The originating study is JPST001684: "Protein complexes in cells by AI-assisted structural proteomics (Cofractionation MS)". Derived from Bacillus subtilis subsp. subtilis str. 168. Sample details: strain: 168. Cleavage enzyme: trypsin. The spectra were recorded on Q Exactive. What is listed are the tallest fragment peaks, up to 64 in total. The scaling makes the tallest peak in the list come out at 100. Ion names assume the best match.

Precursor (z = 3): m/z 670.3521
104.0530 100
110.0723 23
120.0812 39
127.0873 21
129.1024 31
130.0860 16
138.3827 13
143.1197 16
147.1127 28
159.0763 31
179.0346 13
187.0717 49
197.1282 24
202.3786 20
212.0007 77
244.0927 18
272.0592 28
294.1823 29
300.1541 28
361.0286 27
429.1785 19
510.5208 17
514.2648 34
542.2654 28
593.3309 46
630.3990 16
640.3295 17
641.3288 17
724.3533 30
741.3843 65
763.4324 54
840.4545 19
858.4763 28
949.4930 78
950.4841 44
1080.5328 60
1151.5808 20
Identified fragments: imm M 104.0530 | y9 949.4930 | b7-18 741.3843 | y10 1080.5328 | y7 763.4324 | internal GE 187.0717 | y5 593.3309 | imm F 120.0812 | y1-18 129.1024 | internal GE-28 159.0763 | y2 294.1823 | b5-17 542.2654 | b8 858.4763 | y1 147.1127 | internal EGI 300.1541 | y11 1151.5808 | b8-18 840.4545 | b4-17 429.1785 | internal GEG 244.0927 | b6-17 641.3288 | y1-17 130.0860
Match: QPYGIVTVAMGEGIADLFK
Probability: 90%
Precursor error: +0.3 ppm
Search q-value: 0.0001
Measured neutral mass: 2008.034 Da